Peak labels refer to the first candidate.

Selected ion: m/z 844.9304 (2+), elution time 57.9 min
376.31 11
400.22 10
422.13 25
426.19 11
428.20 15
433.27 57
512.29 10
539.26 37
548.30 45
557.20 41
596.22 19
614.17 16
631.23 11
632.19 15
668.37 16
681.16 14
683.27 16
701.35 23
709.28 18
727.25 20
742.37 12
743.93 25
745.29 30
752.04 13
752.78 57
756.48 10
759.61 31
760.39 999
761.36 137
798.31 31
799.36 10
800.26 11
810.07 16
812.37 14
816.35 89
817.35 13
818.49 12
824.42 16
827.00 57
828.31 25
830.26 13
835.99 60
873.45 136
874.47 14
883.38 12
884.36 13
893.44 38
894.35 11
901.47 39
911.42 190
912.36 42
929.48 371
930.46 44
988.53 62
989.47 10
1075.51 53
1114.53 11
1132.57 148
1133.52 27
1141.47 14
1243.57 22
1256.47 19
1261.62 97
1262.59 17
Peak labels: 433.27 [y2], 548.30 [y3], 760.39 [y5], 873.45 [y6], 988.53 [y7], 1075.51 [y8], 1132.57 [y9], 1261.62 [y10], 752.78 [y13++], 557.20 [b6], 701.35 [b8], 816.35 [b9], 929.48 [b10], 1243.57 [y10-H2O], 743.93 [y13-H2O++], 539.26 [b6-H2O], 798.31 [b9-H2O], 911.42 [b10-H2O], 901.47 [a10], 835.99 [p-H2O++], 761.36 [y5 13C], 799.36 [b9-H2O 13C], 817.35 [b9 13C], 874.47 [y6 13C], 912.36 [b10-H2O 13C], 930.46 [b10 13C], 989.47 [y7 13C], 1133.52 [y9 13C], 1262.59 [y10 13C]
Peptide call: LASGVEGSDIPDDGK(tmt)
Probability: 99%
Close rivals: none
Modifications: a TMT 6/10/11-plex tag on K15
Molecular formula: C68[13C]4H118N17[15N]O28
Explained intensity: 83%
Bond coverage: 9 of 14
Protein match: Serine/threonine-protein kinase OSR1 (OXSR1, O95747)
Precursor neutral mass: 1687.846 Da

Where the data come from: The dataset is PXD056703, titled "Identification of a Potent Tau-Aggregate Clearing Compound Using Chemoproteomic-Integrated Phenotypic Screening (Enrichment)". The analysed material came from Homo sapiens. Sample conditions: strain: SH-SY5Y; material: cell lysate; extract: streptavidin enrichment of probe-labelled proteins. Proteolytic enzyme: trypsin. Instrument: Orbitrap Fusion Lumos (fragmentation by CID). Fragment m/z values are accurate only to about 0.5.